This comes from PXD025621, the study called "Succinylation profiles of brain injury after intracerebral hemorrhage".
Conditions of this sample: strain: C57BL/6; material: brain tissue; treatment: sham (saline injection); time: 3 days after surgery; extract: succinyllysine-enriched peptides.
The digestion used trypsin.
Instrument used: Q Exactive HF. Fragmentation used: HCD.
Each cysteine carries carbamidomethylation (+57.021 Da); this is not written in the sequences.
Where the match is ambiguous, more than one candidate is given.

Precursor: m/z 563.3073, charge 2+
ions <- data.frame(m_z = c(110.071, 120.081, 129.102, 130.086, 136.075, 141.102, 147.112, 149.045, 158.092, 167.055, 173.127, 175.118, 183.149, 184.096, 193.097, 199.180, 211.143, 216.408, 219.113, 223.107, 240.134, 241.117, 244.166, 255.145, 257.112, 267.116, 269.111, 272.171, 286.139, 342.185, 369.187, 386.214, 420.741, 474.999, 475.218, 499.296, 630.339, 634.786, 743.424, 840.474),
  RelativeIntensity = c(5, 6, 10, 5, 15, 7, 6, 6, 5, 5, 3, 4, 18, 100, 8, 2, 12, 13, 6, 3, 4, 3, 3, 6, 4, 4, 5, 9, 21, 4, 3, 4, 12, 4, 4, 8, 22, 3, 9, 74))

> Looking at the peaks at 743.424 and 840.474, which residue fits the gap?
Difference 97.050, in line with proline (P) (residue mass 97.053).

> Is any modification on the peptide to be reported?
Yes. Modification list: succinylation on K2.

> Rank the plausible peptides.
{"GK[Succinyl]PLMLNPR": "99%"}

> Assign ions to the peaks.
y1-NH3 158.092 | y1 175.118 | int PL-CO 183.149 | int PL 211.143 | y2-NH3 255.145 | b2-NH3 269.111 | y2 272.171 | b2 286.139 | int PLM 342.185 | y3-NH3 369.187 | y3 386.214 | y7(2+) 420.741 | y4 499.296 | y5 630.339 | y6 743.424 | y7 840.474

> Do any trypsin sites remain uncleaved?
Missed cleavages: none.

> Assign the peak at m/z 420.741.
The peak at m/z 420.741 is y7(2+): the last 7 residues (PLMLNPR), charge 2+.

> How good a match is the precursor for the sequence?
That is an error of -1.0 ppm, since the calculated m/z is 563.3079.